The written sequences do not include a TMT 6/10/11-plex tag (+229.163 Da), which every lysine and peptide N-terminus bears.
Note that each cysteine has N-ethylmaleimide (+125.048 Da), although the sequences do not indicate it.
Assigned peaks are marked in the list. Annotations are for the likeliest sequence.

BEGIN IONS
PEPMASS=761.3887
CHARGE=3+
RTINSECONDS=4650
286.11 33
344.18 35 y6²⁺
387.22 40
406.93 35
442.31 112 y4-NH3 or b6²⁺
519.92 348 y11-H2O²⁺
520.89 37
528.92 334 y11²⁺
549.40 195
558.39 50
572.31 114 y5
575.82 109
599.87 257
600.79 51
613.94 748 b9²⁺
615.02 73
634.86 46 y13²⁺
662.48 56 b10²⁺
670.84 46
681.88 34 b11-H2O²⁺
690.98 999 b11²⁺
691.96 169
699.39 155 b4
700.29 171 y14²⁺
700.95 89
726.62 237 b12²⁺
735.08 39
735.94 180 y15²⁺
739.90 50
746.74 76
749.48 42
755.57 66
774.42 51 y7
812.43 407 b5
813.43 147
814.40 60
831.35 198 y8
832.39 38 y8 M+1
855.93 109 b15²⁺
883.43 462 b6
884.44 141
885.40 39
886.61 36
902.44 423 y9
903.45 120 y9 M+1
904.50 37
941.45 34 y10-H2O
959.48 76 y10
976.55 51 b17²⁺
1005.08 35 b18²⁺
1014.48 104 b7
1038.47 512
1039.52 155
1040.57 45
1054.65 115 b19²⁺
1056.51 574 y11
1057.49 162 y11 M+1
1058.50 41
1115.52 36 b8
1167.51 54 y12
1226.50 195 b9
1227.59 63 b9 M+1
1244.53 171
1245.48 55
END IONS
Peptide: CIGAIAMTE[Dehydrated]PGAGSDLQGVR
P(correct): 80%
Could also be: CIGAIAMT[Dehydrated]EPGAGSDLQGVR (10%)
Source protein: Long-chain specific acyl-CoA dehydrogenase, mitochondrial (Acadl, P51174)
Neutral mass: 2281.144 Da

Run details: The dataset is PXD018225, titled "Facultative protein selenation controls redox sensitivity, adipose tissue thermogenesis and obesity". Source species: Mus musculus. enzyme=trypsin. Instrument: LTQ Orbitrap Velos, CID. Expect fragment mass errors of up to 0.5 m/z.